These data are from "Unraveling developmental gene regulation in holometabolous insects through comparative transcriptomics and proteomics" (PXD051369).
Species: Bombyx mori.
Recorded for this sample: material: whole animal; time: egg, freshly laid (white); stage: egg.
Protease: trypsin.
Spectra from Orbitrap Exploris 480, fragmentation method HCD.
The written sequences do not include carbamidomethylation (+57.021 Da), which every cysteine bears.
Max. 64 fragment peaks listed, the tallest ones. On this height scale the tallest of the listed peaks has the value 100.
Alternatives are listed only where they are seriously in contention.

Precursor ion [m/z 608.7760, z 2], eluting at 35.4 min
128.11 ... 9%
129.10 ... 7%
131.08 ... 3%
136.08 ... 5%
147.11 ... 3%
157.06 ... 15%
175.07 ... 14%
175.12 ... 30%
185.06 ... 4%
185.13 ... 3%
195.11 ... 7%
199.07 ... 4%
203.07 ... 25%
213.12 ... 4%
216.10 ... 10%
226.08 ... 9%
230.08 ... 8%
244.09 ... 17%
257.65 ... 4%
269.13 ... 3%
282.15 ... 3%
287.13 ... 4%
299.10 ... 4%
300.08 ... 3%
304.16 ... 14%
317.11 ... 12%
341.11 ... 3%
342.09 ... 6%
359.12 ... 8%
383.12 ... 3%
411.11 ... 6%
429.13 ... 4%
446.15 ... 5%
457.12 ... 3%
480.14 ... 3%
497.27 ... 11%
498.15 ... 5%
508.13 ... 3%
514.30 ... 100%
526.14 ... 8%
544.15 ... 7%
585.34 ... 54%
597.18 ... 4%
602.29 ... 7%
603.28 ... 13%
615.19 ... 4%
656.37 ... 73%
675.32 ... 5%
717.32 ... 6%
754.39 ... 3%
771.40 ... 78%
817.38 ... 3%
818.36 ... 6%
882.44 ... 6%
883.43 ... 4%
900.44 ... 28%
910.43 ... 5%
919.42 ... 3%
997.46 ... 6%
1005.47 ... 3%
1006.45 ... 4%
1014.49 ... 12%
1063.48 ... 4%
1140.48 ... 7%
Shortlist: {"SDNEDAAPIER": "high, 99%"}
Modifications: none | Calculated monoisotopic mass: 1215.5368 Da | Precursor error: +0.6 ppm | Intensity explained: 75% | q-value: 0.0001 | Taxon: Bombyx mori | Residues the ladder does not order: S1-D2, P8-I9
Peak labels: y4 = 514.30, y7 = 771.40, y6 = 656.37, y5 = 585.34, y1 = 175.12, y8 = 900.44, b2 = 203.07, internal-NE = 244.09, a2 = 175.07, y2 = 304.16, b3 = 317.11, y9 = 1014.49, y4-NH3 = 497.27, internal-NE-CO = 216.10, internal-NE-H2O = 226.08, internal-DNE = 359.12, internal-DN = 230.08, b5-NH3 = 544.15, y8-H2O = 882.44, y9-NH3 = 997.46, b4 = 446.15, b3-H2O = 299.10, y2-NH3 = 287.13, b2-H2O = 185.06, b4-NH3 = 429.13, b6-NH3 = 615.19, internal-DNE-H2O = 341.11, b3-NH3 = 300.08